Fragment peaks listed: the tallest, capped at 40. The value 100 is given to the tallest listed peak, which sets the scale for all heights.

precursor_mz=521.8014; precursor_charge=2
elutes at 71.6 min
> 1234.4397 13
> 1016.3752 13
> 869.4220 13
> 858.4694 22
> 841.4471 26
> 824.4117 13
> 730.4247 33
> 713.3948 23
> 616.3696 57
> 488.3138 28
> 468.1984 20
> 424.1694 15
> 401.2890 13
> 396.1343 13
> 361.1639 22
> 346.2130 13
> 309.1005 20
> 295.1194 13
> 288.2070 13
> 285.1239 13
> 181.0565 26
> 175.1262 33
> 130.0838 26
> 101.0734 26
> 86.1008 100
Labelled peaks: 616.3696 y6, 730.4247 y7, 488.3138 y4, 841.4471 y8-NH3, 713.3948 y7-NH3, 858.4694 y8, 288.2070 y2, 401.2890 y3
Candidates:
1. ALQNGASILR | 0.99
PTMs: none | Calculated mass: 1041.5931 Da | Precursor error: -4.6 ppm | Share of listed intensity explained: 35% | Precursor neutral mass: 1041.588 Da | Specificity: one end was not made by the enzyme | Residues the ladder does not order: A1-L2, G5-A6, L9-R10

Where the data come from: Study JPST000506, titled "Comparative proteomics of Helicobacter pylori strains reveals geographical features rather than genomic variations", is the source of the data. The sample: organism: Helicobacter pylori. Cleavage enzyme: trypsin.